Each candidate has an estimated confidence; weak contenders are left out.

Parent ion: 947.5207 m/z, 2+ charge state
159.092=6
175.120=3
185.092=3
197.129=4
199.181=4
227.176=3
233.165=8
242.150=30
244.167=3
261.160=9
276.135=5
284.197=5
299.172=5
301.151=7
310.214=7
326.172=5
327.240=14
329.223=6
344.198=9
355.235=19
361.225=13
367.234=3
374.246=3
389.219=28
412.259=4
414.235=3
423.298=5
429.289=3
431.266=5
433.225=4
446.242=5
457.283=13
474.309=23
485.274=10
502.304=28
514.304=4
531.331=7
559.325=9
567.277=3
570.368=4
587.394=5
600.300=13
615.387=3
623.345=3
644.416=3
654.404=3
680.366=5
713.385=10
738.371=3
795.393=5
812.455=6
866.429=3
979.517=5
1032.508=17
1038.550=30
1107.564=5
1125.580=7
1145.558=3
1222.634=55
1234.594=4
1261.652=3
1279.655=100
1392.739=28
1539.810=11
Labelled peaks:
mz,ion
185.092,int(PS)
199.181,int(LI-CO)
227.176,int(LI)
233.165,int(IF-CO)
242.150,b3+
261.160,int(IF)
284.197,int(GLI)
301.151,y3+
326.172,int(PEV)
327.240,a4+
355.235,b4+
374.246,int(LIF)
414.235,y4+
431.266,int(GLIF)
474.309,a5+
485.274,y5+
502.304,b5+
587.394,a6+
600.300,y6+
615.387,b6+
623.345,int(PSPEVI)
654.404,b7-H2O+
713.385,y7+
812.455,y8+
1038.550,y10+
1107.564,y11-H2O+
1125.580,y11+
1222.634,y12+
1261.652,y13-H2O+
1279.655,y13+
1392.739,y14+
1539.810,y15+
What it could be: {"AGLIFIGPSPEVIDALGD(-h2o)K": 0.85}
Modifications: dehydration on D18
Elemental formula: C88H140N20O26
Error: +1.1 ppm
Bonds covered: 13 of 18
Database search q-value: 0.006
Taxon: Sordaria macrospora
Observed mass: 1893.027 Da

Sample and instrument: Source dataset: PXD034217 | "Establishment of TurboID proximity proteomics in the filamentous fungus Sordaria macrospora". The sample comes from Sordaria macrospora. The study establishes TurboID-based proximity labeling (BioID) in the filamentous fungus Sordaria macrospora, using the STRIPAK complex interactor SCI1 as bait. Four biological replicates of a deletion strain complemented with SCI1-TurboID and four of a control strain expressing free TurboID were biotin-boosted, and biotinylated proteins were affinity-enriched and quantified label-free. Experimental condition: material: mycelium; medium: Sordaria Westergaard's medium with 50 nM biotin and 40 mg/L arginine; time: 4 days growth; treatment: biotin boost 10 µM, 30 min; extract: biotin affinity purification (Strep-Tactin). Protease for the digest: trypsin. Instrument = Q Exactive HF. Charge deconvolution was applied to those fragments whose charge was readable.